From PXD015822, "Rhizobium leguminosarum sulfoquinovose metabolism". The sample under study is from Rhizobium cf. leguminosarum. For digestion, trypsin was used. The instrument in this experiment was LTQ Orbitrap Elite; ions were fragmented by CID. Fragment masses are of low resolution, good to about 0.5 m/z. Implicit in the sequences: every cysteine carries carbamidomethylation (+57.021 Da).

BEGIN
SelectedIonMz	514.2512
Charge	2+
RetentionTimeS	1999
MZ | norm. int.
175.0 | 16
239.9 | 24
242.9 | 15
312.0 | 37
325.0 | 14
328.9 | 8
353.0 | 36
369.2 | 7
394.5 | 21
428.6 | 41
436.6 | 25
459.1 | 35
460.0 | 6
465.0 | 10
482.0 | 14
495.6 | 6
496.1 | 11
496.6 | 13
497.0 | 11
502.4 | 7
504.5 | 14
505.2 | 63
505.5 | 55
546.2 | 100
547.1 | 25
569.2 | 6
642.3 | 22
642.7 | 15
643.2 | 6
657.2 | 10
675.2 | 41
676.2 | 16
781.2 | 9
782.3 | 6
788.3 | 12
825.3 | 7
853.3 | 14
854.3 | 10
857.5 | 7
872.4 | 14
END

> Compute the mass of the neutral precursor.
That works out to 1026.488 Da: (m/z − 1.00728) × 2.

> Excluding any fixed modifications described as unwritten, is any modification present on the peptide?
Yes, modified as follows: cyclisation to pyroglutamate on the N-terminus.

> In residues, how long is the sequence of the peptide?
Its length is 8 residues.

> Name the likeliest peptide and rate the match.
[Gln->pyro-Glu]-QQLESFHR
How sure: very high

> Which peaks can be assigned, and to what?
175.0 [y1], 239.9 [b2], 312.0 [y2], 325.0 [a3], 353.0 [b3], 394.5 [y6^2], 459.1 [y3], 460.0 [y3 iso1], 482.0 [b4], 505.2 [precursor-H2O^2], 546.2 [y4], 547.1 [y4 iso1], 569.2 [b5], 657.2 [y5-H2O], 675.2 [y5], 676.2 [y5 iso1], 788.3 [y6], 825.3 [a7], 853.3 [b7], 854.3 [b7 iso1]